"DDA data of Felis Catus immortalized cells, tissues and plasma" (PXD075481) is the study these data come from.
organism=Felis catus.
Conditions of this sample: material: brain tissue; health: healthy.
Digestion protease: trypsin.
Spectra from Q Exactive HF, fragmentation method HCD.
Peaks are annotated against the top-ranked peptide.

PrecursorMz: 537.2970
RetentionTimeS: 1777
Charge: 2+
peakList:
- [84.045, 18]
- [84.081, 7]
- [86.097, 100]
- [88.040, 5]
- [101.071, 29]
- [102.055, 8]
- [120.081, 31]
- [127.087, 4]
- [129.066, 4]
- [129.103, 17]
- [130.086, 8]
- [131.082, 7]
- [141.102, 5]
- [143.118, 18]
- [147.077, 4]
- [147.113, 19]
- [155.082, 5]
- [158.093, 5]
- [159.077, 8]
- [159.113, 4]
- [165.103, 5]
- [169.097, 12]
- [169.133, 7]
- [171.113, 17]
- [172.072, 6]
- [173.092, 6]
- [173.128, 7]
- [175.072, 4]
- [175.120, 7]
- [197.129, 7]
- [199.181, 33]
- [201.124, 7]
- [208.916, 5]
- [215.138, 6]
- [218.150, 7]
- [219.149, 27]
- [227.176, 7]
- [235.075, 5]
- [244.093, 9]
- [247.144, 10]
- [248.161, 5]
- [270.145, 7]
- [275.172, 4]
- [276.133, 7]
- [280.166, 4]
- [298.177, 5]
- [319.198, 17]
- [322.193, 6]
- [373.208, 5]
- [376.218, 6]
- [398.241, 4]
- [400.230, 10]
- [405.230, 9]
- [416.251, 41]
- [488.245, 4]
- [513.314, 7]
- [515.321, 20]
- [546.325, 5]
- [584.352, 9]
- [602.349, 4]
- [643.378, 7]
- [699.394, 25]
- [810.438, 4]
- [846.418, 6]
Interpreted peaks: y1 (147.113) | y2 (218.150) | y3 (319.198) | b2 (171.113) | y1-H2O (129.103) | y1-NH3 (130.086) | y2-NH3 (201.124) | a2 (143.118) | E-H2O immonium (84.045) | K-NH3 immonium (84.081) | L/I immonium (86.097) | D immonium (88.040) | E immonium (102.055)
First choice: VAELNDITAK, 90%
Calculated mass: 1072.5764 Da
Mass error: +2.8 ppm
Share of listed intensity explained: 35%
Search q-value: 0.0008
Species: Felis catus